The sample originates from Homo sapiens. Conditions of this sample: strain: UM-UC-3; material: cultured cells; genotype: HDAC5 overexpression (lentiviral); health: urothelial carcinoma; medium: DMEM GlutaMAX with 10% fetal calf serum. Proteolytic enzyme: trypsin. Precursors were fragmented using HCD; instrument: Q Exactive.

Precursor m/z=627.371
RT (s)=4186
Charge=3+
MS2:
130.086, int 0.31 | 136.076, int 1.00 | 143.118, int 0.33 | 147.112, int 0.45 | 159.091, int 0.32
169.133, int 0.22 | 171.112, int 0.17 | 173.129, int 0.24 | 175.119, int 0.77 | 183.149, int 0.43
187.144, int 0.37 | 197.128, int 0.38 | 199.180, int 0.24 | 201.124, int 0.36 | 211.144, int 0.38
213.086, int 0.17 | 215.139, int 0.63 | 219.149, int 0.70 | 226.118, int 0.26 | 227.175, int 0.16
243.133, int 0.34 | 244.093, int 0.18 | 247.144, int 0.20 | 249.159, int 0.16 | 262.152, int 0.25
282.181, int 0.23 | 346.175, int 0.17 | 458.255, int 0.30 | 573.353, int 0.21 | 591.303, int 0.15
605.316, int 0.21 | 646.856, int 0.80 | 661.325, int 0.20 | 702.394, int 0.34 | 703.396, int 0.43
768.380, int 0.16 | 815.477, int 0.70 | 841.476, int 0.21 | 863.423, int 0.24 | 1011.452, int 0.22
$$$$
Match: LPLAVVGSNTIIEVNGKR
Est. probability: 0.90
Modified residues: none; Backbone bonds with an ion: 5 of 17; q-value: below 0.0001; Protein match: Septin-7 (SEPTIN7, Q16181); Residues: 244-261; Taxon: Homo sapiens
Assigned peaks: {"175.119": "y1", "183.149": "a2", "211.144": "b2", "282.181": "internal PLA", "573.353": "y5", "702.394": "y6", "815.477": "y7"}